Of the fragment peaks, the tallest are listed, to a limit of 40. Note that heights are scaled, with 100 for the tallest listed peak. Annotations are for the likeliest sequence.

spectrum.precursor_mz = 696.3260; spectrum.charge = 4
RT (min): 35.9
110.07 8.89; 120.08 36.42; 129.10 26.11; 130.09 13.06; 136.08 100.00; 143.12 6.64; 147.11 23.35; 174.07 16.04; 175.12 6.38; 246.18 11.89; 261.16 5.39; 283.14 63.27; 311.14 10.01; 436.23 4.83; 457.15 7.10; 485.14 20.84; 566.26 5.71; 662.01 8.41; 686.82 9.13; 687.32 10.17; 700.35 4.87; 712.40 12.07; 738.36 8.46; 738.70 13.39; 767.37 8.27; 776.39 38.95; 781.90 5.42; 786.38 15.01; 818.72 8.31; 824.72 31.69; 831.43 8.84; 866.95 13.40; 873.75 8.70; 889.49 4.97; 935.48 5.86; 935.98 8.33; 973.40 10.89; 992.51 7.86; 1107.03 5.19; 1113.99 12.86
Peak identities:
  136.08 imm. Y
  283.14 a2
  120.08 imm. F
  824.72 y23^3
  129.10 y1-H2O
  147.11 y1
  786.38 y22^3
  866.95 y15^2
  738.70 y20^3 13C
  130.09 y1-NH3
  246.18 y2
  311.14 b2
  110.07 imm. H
  831.43 y14^2
  873.75 y24^3
  738.36 y20^3
  662.01 y17^3
  935.98 y16^2 13C
  767.37 y21^3
  992.51 y17^2
  935.48 y16^2
  781.90 y13^2
  1107.03 y20^2
  700.35 y18^3
Shortlist: {"YFDGSGGN[Deamidated]NHAVEHYRETGYPLAVK": "70%", "YFDGSGGNN[Deamidated]HAVEHYRETGYPLAVK": "25%"}
Protein: Ubiquitin carboxyl-terminal hydrolase 5 (USP5, P45974)
Protein's organism: Homo sapiens
Neutral mass: 2781.275 Da

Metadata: organism=Homo sapiens. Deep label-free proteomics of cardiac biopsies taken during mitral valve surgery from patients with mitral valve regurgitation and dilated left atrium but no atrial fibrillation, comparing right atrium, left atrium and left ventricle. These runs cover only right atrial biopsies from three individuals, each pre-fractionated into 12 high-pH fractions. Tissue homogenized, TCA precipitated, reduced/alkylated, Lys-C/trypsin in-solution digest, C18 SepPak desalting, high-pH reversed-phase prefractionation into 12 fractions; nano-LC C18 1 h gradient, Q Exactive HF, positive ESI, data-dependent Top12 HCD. Sample conditions: material: right atrium biopsy; clinical group: mitral valve regurgitation; fraction: 2. Digestion was done with trypsin. Fragmentation by HCD.